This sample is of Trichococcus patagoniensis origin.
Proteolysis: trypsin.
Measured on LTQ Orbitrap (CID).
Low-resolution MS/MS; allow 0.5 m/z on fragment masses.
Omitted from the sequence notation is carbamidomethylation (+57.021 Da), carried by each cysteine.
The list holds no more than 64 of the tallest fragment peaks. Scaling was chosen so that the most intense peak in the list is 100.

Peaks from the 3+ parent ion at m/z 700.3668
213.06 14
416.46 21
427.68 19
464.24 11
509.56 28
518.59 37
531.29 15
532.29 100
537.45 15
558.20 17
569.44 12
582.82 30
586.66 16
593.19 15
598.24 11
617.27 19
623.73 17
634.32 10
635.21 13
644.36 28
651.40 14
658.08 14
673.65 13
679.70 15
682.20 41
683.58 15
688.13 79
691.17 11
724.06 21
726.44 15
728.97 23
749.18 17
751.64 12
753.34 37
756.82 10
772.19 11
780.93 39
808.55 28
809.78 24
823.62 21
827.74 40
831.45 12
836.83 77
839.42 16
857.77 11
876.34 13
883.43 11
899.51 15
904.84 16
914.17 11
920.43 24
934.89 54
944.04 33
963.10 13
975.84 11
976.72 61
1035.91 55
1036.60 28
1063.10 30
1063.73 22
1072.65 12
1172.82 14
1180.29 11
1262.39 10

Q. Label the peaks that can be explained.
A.
y4	464.24
y5 +E	593.19
y9++	532.29
y10++ +T	582.82
y13++ +SSY	751.64
y15++ +GG	808.55
y16++ +G	836.83
y18++ +TI	944.04
b2 +IV	213.06
b7	598.24
b9 +SS	772.19
b11 +YT	1036.60
b11++	518.59
b13 +PE	1262.39
b14++ +L	688.13
b18++	920.43
b19++ +I	976.72

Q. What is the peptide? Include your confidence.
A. IVTIGGGSSYTPELMEGFIK (0.99)

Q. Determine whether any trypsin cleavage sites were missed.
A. Zero missed sites.

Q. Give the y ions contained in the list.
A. y4, y5, y9, y10, y13, y15, y16 and y18.